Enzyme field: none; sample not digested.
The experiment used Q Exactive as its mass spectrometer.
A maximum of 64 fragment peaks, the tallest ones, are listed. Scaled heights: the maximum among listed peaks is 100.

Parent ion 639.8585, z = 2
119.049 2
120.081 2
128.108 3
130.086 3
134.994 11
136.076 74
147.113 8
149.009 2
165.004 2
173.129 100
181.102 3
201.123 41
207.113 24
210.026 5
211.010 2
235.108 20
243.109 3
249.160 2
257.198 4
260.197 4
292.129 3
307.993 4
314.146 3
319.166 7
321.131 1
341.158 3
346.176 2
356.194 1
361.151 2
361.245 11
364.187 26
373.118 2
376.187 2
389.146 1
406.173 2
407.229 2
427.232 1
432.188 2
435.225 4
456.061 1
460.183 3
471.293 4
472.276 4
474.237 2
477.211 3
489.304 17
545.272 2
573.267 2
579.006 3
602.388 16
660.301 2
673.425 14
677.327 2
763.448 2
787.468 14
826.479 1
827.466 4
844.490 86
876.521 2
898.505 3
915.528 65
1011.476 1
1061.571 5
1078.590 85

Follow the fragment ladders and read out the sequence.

The precursor at m/z 639.8585 with charge 2+ has a neutral mass of 1277.702 Da.

With water plus a proton (19.018) as the starting point, the y ladder from the C-terminus reads:
y1 147.113: +128.095 = K
y2 260.197: +113.084 = L/I
y3 361.245: +101.048 = T
y4 489.304: +128.059 = Q
y5 602.388: +113.084 = L/I
y6 673.425: +71.037 = A
y7 787.468: +114.043 = N
y8 844.490: +57.022 = G
y9 915.528: +71.038 = A
y10 1078.590: +163.062 = Y
Going from the last y ion to the whole peptide (MH+): 200.12 = a gap that may be L/I + S, or T + V (this step gives no order)

Take a proton (1.007) as the start and read the b series from the N-terminus:
b2 201.123: +200.116 = a gap that may be L/I + S, or T + V (this step gives no order)
b3 364.187: +163.064 = Y
b4 435.225: +71.038 = A
b? 677.327: +242.102 = a gap that may be N + Q (this step gives no order)

So far the sequence reads [gap 200.116]YAGNALQTLK, with masses in place of the unread parts. Mass does not tell L from I, so L stands for either.

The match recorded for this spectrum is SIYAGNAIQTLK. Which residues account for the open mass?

- SI: calculated 200.116, observed 200.116
Calculated mass 1277.698 Da; observed 1277.702 Da.

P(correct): 0.99
Fragment ions:
130.086  y1-NH3
136.076  imm. Y
147.113  y1
173.129  a2
201.123  b2
207.113  int. YA-CO
235.108  int. YA
243.109  int. AGN
260.197  y2
292.129  int. YAG
314.146  int. AGNA
346.176  b3-H2O
356.194  int. GNAI
361.245  y3
364.187  b3
406.173  int. YAGN
407.229  a4
427.232  int. NAIQ
435.225  b4
471.293  y4-H2O
472.276  y4-NH3
474.237  b5-H2O
489.304  y4
602.388  y5
660.301  b7-NH3
673.425  y6
677.327  b7
787.468  y7
826.479  y8-H2O
827.466  y8-NH3
844.490  y8
898.505  y9-NH3
915.528  y9
1061.571  y10-NH3
1078.590  y10